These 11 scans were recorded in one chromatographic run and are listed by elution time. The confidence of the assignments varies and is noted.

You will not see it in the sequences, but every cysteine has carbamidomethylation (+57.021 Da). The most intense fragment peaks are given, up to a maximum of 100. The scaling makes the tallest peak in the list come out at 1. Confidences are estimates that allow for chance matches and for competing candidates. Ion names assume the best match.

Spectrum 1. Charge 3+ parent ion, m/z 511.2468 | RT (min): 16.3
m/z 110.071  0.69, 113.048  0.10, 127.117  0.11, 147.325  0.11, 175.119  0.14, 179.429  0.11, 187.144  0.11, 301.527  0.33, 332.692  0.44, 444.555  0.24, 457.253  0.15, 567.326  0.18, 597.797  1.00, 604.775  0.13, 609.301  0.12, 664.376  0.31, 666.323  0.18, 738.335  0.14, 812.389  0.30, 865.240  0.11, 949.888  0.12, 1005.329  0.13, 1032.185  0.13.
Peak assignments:
immonium H: 110.07
y1+: 175.12
y11+++: 444.56
y4+: 457.25
y10++: 597.80
int. PERPE: 609.30
y11++: 666.32
y7+: 812.39
First choice: AEHPERPEEPGQR
Certainty: 90%
Modified residues: none
Backbone bonds with an ion: 5 of 12

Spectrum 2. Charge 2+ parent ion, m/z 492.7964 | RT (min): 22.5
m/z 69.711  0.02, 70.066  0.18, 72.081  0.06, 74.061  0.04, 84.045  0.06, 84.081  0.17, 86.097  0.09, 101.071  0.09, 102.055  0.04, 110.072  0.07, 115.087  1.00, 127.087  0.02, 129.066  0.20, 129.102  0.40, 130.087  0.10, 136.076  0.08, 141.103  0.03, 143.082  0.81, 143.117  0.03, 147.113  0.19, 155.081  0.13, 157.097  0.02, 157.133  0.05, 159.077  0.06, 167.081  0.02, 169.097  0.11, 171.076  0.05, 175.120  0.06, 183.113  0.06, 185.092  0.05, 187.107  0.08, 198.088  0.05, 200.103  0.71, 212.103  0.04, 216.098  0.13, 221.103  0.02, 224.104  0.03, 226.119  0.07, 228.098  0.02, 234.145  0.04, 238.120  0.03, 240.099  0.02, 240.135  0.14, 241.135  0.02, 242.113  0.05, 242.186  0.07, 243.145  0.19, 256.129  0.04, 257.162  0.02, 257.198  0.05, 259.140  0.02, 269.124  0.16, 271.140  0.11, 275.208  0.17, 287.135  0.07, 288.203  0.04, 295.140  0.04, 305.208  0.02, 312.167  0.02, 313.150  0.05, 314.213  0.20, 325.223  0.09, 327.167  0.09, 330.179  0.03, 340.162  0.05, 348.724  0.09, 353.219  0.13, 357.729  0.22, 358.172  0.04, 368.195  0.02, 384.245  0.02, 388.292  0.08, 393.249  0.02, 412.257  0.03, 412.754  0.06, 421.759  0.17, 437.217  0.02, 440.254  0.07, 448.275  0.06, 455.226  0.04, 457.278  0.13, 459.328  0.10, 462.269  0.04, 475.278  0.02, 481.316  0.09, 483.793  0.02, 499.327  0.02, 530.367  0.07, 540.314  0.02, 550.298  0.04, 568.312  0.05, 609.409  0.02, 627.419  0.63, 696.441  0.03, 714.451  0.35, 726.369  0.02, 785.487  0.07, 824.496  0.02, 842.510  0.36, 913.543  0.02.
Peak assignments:
immonium P: 70.07
immonium V: 72.08
immonium E-H2O: 84.05
immonium K-NH3: 84.08
immonium E: 102.06
a2+: 115.09
y1-H2O+: 129.10
y1-NH3+: 130.09
b2+: 143.08
y1+: 147.11
b3+: 240.14
int. GGK: 243.15
y2-H2O+: 257.20
y2+: 275.21
y8-H2O++: 412.75
y8++: 421.76
y9-H2O++: 448.28
y9++: 457.28
prec-H2O++: 483.79
int. PKEVGG: 568.31
y8-H2O+: 824.50
y8+: 842.51
y9+: 913.54
First choice: AAPKEVGGKK
Certainty: 40%
Other candidates: something else (60%)

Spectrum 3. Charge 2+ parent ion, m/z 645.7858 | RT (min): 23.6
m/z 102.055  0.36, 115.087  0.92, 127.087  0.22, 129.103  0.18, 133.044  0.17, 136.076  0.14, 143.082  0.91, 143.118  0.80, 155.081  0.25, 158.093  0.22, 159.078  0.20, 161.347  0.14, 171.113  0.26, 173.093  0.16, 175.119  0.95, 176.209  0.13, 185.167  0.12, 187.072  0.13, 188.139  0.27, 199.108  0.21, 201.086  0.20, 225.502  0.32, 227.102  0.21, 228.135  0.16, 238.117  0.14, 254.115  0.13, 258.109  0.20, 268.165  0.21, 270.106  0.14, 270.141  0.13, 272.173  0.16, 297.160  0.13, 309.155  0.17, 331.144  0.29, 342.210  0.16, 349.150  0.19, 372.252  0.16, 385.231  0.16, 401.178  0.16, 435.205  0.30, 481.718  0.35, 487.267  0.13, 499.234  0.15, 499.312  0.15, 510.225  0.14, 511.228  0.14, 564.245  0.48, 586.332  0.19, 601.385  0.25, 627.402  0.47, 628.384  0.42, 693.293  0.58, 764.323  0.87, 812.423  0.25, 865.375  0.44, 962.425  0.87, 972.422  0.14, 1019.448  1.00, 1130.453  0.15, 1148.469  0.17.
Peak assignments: -
First choice: unassigned

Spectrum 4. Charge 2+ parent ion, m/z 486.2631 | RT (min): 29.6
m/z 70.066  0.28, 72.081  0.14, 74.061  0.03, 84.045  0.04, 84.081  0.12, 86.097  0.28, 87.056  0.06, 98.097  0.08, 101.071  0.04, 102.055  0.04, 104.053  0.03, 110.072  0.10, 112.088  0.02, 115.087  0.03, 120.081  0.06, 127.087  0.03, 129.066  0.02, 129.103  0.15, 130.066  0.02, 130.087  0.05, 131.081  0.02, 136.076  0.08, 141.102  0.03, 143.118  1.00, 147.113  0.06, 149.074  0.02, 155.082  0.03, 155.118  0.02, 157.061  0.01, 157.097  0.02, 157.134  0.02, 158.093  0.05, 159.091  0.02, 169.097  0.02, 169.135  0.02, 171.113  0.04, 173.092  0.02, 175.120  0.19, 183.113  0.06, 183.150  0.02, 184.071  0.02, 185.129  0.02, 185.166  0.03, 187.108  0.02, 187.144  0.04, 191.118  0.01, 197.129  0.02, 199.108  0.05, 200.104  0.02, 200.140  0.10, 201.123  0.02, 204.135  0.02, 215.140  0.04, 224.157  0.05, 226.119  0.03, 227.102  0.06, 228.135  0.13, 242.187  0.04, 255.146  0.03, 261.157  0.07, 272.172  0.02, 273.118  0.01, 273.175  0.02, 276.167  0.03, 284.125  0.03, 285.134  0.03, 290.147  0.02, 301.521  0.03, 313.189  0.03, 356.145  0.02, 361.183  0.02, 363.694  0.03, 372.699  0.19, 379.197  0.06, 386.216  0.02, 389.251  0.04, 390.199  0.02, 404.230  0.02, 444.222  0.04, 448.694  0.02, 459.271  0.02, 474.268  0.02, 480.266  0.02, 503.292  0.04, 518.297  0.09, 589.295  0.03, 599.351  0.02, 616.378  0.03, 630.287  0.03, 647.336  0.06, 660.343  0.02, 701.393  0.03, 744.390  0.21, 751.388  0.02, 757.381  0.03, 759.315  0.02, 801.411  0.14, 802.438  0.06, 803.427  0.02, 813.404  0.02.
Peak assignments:
immonium P: 70.07
immonium T: 74.06
immonium E-H2O: 84.05
immonium L/I: 86.10
immonium E: 102.06
immonium R-NH3: 112.09
y1-NH3+: 158.09
y1+: 175.12
a2+: 187.14
b2-H2O+: 197.13
b2+: 215.14
y3+: 361.18
y7++: 379.20
y4+: 474.27
y5+: 589.30
y7+: 757.38
First choice: LTPADIGER
Certainty: 85%
Other candidates: something else (15%)
Modified residues: none
Backbone bonds with an ion: 5 of 8

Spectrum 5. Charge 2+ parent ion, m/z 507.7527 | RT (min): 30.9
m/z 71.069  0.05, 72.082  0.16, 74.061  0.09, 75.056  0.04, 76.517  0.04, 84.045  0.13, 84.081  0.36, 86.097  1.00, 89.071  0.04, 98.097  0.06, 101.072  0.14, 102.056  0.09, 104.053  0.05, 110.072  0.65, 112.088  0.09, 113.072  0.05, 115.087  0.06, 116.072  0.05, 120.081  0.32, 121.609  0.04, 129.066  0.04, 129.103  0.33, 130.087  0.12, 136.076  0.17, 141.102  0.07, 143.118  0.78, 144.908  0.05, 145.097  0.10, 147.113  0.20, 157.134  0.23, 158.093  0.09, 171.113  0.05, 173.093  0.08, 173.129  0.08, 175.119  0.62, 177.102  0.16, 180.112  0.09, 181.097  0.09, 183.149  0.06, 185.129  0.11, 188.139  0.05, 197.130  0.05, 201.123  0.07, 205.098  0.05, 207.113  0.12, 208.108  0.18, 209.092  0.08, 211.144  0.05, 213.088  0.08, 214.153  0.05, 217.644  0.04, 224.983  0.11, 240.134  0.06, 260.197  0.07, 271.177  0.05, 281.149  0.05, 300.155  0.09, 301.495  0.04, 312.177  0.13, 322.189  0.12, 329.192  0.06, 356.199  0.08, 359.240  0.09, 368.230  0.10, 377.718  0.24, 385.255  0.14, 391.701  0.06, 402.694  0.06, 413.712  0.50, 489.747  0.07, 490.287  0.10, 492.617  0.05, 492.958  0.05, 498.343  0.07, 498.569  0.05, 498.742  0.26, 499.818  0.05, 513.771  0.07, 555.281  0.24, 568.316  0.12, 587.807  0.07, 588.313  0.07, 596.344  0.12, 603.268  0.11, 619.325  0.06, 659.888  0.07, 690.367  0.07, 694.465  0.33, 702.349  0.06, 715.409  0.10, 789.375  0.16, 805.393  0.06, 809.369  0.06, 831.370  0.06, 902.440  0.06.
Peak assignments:
immonium Q-NH3: 84.05
a1+: 101.07
immonium H: 110.07
immonium R-NH3: 112.09
immonium F: 120.08
y1-NH3+: 158.09
y1+: 175.12
b2-H2O+: 208.11
b2-NH3+: 209.09
y2+: 312.18
prec-H2O++: 498.74
y4+: 555.28
y5+: 702.35
y6+: 789.38
First choice: QPSFGWHR
Certainty: 80%
Other candidates: something else (20%)

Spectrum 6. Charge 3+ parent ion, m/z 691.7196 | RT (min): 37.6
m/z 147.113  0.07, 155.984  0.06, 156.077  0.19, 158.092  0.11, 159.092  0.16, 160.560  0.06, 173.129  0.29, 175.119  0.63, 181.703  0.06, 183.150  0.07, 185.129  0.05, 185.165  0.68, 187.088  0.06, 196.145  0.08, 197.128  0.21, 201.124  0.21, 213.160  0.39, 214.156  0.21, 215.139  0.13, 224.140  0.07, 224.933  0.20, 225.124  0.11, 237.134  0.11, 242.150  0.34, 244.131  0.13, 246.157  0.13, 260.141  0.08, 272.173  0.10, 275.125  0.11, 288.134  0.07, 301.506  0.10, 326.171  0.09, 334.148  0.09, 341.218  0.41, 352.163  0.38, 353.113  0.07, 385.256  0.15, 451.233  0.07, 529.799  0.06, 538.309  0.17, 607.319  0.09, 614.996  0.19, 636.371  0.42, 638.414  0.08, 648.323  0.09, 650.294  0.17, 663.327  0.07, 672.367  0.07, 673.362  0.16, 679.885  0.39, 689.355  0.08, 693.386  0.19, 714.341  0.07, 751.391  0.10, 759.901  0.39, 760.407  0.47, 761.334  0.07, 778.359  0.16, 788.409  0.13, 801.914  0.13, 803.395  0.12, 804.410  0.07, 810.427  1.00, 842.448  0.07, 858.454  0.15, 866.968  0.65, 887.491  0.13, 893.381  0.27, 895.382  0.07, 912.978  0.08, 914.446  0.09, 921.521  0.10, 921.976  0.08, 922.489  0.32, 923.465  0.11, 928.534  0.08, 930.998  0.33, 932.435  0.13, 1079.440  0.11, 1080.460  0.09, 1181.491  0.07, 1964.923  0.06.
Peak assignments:
y1-NH3+: 158.09
y1+: 175.12
a2+: 185.17
int. PV: 197.13
b2+: 213.16
int. LQ-CO: 214.16
int. LT: 215.14
int. VH: 237.13
int. LQ: 242.15
b3+: 341.22
y3+: 385.26
y9-NH3++: 529.80
y9++: 538.31
y11++: 636.37
y5+: 638.41
y12++: 679.89
y13-NH3++: 751.39
y13++: 759.90
y13++ isotope: 760.41
y14-NH3++: 801.91
y14++: 810.43
y15-NH3++: 858.45
y15++: 866.97
y8-NH3+: 921.52
y16-NH3++: 922.49
y16++: 931.00
First choice: VLQLTCSPVHNSVPRPIR
Certainty: 99%
Modified residues: only the fixed ones
Backbone bonds with an ion: 10 of 17

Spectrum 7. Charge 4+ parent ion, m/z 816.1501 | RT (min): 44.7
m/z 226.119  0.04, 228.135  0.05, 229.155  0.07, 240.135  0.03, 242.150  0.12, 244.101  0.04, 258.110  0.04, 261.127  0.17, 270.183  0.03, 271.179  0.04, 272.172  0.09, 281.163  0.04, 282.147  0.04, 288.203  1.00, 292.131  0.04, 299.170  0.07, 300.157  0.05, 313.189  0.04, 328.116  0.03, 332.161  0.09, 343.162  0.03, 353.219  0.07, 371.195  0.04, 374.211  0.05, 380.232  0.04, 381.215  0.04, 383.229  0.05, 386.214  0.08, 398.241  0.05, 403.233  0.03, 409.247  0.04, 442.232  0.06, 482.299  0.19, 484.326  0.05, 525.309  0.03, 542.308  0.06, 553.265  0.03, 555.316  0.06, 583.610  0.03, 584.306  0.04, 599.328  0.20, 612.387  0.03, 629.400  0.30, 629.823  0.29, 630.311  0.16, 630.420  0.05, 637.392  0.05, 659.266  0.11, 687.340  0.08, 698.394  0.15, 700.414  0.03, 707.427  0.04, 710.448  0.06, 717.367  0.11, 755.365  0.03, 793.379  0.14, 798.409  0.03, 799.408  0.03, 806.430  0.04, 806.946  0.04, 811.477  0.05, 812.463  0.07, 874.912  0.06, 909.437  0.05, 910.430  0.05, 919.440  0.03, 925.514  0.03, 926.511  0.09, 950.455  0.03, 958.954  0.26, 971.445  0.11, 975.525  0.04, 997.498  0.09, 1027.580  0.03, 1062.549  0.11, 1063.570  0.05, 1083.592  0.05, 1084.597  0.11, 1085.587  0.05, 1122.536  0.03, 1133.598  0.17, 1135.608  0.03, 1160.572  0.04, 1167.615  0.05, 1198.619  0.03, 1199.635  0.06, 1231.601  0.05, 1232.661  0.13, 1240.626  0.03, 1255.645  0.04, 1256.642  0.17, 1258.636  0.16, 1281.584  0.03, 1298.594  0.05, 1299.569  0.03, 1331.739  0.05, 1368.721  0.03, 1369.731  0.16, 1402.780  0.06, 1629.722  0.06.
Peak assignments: -
First choice: unknown
Seems to contain ions of: LM(ox)LGDGTNIVGGVNPR (2+), giving b2+ 261.13, y2+ 272.17, b3+ 374.21, y3+ 386.21, y5+ 542.31, y6+ 599.33, y7+ 698.39, y8+ 811.48, y11+ 1083.59, y12+ 1198.62, y13+ 1255.65, y14+ 1368.72

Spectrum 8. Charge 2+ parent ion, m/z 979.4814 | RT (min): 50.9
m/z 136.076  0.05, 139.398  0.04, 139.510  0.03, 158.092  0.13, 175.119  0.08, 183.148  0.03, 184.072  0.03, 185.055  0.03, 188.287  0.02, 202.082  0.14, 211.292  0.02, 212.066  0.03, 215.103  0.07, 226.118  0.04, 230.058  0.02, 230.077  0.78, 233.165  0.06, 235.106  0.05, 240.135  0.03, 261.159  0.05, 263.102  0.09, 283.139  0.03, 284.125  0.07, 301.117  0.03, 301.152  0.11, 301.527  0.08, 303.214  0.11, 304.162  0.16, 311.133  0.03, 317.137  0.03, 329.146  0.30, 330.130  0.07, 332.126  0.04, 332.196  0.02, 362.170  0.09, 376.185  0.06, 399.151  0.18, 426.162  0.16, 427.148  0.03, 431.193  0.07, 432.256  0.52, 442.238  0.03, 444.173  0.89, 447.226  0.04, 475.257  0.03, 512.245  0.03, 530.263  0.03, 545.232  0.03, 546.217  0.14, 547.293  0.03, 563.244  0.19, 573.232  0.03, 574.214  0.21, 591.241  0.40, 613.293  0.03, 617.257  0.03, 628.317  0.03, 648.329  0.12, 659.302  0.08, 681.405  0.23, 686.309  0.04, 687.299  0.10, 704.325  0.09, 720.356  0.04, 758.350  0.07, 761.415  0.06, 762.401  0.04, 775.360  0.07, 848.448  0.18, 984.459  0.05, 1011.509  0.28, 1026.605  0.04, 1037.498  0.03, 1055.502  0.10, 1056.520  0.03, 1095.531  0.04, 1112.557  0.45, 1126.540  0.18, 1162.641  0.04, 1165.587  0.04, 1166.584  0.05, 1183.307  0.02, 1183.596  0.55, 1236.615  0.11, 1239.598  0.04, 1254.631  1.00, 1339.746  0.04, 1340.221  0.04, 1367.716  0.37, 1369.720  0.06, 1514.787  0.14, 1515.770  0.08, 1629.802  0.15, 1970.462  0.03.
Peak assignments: -
First choice: no peptide assigned

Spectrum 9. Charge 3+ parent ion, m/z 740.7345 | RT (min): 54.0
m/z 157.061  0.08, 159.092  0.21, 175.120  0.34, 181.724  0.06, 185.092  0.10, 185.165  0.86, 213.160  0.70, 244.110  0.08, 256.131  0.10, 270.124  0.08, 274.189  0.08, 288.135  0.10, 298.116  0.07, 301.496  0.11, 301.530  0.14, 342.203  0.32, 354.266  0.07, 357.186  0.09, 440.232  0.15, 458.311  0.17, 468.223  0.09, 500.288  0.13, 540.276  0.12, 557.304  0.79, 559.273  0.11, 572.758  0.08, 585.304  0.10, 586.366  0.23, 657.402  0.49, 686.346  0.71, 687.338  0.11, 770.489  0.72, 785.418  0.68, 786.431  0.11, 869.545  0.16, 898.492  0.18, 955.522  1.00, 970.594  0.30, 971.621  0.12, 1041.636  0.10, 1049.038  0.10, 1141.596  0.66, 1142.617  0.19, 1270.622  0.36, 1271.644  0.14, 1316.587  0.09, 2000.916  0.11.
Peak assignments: -
First choice: unknown

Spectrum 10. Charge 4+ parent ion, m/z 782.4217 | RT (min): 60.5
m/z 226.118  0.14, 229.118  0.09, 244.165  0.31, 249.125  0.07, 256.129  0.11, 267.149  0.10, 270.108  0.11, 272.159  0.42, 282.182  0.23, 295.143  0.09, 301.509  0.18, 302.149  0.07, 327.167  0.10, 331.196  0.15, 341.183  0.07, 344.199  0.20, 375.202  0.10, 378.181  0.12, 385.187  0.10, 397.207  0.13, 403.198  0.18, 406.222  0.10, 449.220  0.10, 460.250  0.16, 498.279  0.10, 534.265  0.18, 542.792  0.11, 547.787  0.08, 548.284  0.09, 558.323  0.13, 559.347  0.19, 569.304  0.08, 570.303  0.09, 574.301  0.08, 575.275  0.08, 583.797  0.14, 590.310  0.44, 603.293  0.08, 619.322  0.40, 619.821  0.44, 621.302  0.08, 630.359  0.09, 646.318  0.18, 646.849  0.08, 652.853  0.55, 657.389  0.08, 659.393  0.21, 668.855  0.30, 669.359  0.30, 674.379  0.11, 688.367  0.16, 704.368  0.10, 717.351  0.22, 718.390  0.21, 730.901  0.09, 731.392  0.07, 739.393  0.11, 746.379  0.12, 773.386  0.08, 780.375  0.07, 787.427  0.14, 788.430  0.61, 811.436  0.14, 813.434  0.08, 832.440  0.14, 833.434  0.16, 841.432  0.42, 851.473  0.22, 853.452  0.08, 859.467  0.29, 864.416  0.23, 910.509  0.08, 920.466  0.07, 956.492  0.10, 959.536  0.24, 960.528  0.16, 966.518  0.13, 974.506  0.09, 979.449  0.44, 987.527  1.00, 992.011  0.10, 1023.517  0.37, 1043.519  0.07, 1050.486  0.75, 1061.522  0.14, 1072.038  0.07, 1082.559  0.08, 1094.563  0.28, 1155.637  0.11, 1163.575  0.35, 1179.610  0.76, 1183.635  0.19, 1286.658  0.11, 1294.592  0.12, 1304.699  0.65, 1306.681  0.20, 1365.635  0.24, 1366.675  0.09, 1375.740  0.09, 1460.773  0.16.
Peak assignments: -
First choice: unidentified

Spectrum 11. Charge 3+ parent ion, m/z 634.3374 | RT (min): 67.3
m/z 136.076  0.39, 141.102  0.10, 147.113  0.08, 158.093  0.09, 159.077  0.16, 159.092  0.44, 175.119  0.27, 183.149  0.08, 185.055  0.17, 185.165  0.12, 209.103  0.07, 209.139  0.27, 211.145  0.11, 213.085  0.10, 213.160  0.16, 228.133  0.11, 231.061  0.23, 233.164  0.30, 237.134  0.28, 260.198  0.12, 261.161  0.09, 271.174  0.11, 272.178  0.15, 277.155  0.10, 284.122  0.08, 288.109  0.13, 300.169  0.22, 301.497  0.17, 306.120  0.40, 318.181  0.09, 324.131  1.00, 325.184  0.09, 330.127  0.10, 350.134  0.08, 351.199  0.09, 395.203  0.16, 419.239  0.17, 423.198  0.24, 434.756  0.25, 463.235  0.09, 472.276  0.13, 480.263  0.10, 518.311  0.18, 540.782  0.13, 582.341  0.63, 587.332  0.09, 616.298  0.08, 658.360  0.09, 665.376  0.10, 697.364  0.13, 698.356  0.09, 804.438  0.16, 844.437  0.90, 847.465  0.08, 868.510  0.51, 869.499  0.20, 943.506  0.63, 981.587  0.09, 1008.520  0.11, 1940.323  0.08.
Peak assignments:
immonium Y: 136.08
y1+: 147.11
immonium W: 159.09
b2+: 231.06
b3+: 330.13
y3+: 351.20
y8++: 434.76
y5+: 587.33
y6+: 658.36
y8+: 868.51
y9+: 981.59
First choice: DDVQYLWLPLAHVFGK
Certainty: 95%
Modified residues: none
Backbone bonds with an ion: 8 of 15
Organism: Streptomyces peucetius

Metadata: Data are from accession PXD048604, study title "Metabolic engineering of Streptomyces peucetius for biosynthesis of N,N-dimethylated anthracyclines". The material is from Streptomyces peucetius subsp. caesius. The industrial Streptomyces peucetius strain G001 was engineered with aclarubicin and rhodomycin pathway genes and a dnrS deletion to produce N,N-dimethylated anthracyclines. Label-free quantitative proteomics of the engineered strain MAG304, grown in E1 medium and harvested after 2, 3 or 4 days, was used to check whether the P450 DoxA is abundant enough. Digestion was done with trypsin. Fragmentation by HCD; spectra measured on Q Exactive HF.